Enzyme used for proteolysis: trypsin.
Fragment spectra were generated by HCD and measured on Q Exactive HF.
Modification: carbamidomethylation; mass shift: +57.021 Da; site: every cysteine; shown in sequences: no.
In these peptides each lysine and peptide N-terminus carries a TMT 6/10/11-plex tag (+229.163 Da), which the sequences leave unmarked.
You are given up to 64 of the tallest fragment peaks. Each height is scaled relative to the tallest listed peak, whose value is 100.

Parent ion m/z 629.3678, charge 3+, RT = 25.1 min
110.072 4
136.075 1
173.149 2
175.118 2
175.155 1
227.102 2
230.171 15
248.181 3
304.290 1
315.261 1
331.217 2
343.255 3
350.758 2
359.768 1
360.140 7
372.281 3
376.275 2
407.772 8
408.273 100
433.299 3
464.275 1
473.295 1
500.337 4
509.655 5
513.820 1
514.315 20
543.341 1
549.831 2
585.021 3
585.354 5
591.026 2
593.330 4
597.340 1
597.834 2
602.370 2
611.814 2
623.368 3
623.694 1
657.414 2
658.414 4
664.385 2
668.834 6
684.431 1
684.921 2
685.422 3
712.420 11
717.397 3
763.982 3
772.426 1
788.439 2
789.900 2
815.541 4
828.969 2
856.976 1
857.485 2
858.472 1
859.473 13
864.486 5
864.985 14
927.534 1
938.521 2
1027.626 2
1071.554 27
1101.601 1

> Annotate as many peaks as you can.
internal-PE	227.102
intact tag	230.171
a(1)	315.261
b(1)	343.255
b(2)²⁺	350.758
y(3)	360.140
b(3)²⁺	408.273
internal-KD	473.295
internal-AAK	500.337
b(5)²⁺	514.315
b(6)²⁺	549.831
b(7)²⁺	585.354
prec-H2O³⁺	623.368
prec-NH3³⁺	623.694
internal-PDAAK	712.420
y(4)	717.397
b(8)²⁺	763.982
y(10)²⁺	772.426
y(5)	788.439
b(3)	815.541
y(6)	859.473
b(5)	1027.626
y(8)	1071.554

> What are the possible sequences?
IKDPDAAKPED - high, 99%

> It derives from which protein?
Calreticulin (Calr, P18418), residues 208 to 218.

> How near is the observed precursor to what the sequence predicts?
Calculation gives m/z 629.3661, hence an error of +2.7 ppm.

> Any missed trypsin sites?
Count: 1. Location: after K2.